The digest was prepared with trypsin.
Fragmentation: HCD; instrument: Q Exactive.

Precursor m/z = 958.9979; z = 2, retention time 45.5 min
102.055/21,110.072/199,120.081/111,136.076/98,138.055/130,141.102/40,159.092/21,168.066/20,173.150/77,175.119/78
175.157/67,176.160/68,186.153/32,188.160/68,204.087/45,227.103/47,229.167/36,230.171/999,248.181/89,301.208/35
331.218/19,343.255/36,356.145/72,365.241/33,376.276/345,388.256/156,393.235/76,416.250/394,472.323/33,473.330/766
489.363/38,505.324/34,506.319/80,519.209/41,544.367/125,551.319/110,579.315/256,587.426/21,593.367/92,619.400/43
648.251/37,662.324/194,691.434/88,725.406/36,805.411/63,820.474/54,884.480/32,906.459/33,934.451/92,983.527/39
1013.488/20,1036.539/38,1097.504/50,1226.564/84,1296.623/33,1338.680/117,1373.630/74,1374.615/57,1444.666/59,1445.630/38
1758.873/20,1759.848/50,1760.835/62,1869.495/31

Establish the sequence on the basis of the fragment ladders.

Given a precursor m/z of 958.9979 and a charge of 2+, the neutral mass equals 1915.981 Da.

Reading the y ions from the C-terminus, with water plus a proton (19.018) as the start:
y1 376.276: +357.258 = K(+229.16)
y2 473.330: +97.054 = P
y3 544.367: +71.037 = A
y4 691.434: +147.067 = F
y5 820.474: +129.040 = E
y(n) 1338.680: +518.206 = residues not identified by this step
The whole peptide (MH+) lies 578.31 above the last y ion, matching a gap consistent with W + Y, after taking off the terminal +229.16

b ladder, read from the N-terminal end, beginning with a proton (1.007):
b1 416.250: +415.243 = W with the terminal +229.16
b2 579.315: +163.065 = Y
b4 805.411: +226.096 = a gap consistent with E + P
b5 934.451: +129.040 = E
b7 1226.564: +292.113 = a gap consistent with E + Y
b8 1373.630: +147.066 = F
b9 1444.666: +71.036 = A
Beyond the last b ion, up to the whole peptide (MH+, less water): 454.31 = a gap consistent with K(+229.16) + P

b 934.451 plus y 820.474 differs from the neutral mass plus two protons by 163.07 = Y

The steps fix (+229.16)-WY[226.096 Da]EYEFAPK(+229.16), where a mass stands for residues that they leave open.

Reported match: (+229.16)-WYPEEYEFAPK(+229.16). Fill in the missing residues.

PE weighs 226.095, for the gap of 226.096.
Total: 1915.976 Da calculated, 1915.981 Da from the precursor.

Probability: 99%
Assignments:
376.276	y1
473.330	y2
544.367	y3
691.434	y4
820.474	y5
1338.680	y9
416.250	b1
579.315	b2
805.411	b4
934.451	b5
1226.564	b7
1373.630	b8
1444.666	b9
388.256	a1
551.319	a2
906.459	a5
227.103	internal-PE
356.145	internal-PEE
519.209	internal-YPEE
648.251	internal-PEEYE
102.055	imm(E)
120.081	imm(F)
136.076	imm(Y)
159.092	imm(W)
230.171	tag ion